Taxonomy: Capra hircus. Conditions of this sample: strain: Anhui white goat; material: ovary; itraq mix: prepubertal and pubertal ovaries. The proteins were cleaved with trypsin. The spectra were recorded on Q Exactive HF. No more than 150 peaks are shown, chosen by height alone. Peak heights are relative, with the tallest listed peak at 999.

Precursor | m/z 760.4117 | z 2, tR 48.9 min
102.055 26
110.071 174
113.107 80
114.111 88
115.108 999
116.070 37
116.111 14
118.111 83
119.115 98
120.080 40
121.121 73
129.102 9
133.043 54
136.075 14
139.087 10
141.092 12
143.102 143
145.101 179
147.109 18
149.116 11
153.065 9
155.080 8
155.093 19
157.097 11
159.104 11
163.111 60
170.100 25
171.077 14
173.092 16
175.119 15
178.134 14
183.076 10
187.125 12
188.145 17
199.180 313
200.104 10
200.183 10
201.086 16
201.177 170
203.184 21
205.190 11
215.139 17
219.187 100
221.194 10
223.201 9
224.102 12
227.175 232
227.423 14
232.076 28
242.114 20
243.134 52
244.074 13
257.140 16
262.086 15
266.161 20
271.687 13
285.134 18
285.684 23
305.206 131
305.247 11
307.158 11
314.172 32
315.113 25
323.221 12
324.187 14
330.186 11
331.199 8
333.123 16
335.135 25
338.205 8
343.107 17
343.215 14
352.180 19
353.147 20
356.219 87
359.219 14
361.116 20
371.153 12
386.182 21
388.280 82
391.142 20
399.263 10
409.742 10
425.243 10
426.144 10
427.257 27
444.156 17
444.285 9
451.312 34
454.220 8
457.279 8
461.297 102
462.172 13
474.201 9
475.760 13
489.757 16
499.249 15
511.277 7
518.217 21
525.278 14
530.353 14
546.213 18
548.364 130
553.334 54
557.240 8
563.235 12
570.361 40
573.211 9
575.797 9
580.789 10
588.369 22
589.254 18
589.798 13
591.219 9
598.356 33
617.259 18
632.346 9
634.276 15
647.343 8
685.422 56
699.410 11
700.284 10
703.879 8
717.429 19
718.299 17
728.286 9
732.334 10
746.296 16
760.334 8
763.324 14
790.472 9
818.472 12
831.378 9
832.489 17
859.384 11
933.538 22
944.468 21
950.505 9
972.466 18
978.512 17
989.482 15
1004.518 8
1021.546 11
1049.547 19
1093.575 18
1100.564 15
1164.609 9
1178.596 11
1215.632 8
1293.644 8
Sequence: LLEAC(cam)TFHK(itraq8)P 0.99
Modified residues: carbamidomethylation on C5 and an iTRAQ 8-plex tag on K9 | Precursor mass error: -5.5 ppm | Bonds covered: 8 of 9 | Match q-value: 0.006
Peak labels:
imm E 102.055
imm H 110.071
tag reporter 113.107
tag reporter 114.111
tag reporter 115.108
tag reporter 116.111
tag reporter 118.111
tag reporter 119.115
tag reporter 121.121
imm C(cam) 133.043
a2 199.180
a2+i 200.183
b2 227.175
int LEA 314.172
int AC(cam)T-H2O 315.113
int AC(cam)T 333.123
b3-H2O 338.205
int EAC(cam)-H2O 343.107
b3 356.219
int EAC(cam) 361.116
int TFH 386.182
a4 399.263
b4 427.257
int LEAC(cam) 474.201
int C(cam)TFH 546.213
y2 548.364
y8^2 647.343
y3 685.422
y9^2 703.879
int FHK(itraq8) 717.429
y4 832.489
y5 933.538
a8 944.468
b8 972.466
y6 1093.575
y7 1164.609
y8 1293.644